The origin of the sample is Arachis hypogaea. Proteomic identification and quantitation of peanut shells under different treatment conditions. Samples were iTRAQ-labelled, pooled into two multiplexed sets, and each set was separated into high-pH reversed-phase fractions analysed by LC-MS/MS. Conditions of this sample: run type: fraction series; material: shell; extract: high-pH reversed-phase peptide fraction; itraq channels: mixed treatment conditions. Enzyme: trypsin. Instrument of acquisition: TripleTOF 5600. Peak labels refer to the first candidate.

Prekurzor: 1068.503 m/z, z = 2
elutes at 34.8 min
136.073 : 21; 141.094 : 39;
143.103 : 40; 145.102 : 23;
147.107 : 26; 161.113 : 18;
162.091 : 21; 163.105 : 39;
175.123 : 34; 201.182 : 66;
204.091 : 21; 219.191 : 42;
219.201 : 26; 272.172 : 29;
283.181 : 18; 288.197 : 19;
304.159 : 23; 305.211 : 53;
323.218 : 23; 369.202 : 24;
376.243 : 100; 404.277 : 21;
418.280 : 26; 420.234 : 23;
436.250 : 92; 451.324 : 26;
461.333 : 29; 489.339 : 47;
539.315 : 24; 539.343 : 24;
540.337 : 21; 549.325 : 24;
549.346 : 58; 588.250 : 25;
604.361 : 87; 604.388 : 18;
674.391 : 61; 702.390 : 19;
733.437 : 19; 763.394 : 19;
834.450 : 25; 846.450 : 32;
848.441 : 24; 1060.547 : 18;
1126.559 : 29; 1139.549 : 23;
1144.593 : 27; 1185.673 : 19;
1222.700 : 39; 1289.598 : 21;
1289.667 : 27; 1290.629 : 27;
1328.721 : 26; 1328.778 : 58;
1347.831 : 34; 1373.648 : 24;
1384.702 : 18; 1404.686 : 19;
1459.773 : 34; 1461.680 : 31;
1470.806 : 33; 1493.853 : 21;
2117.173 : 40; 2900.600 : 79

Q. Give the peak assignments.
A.
mz,ion
304.159,y2+
834.450,y7+
1126.559,y9+
1289.598,y10+
1461.680,y12+
376.243,b1+
489.339,b2+
604.361,b3+
1139.549,b8+
1373.648,b10+
461.333,a2+
136.073,imm Y
305.211,cleaved tag

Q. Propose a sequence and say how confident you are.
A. (itraq8)-AIDAGDYEYAIAFQER, very strong, 99%

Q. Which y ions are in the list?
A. y2, y7, y9, y10 and y12.

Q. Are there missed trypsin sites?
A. No missed sites.

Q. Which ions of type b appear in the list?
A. b1, b2, b3, b8 and b10.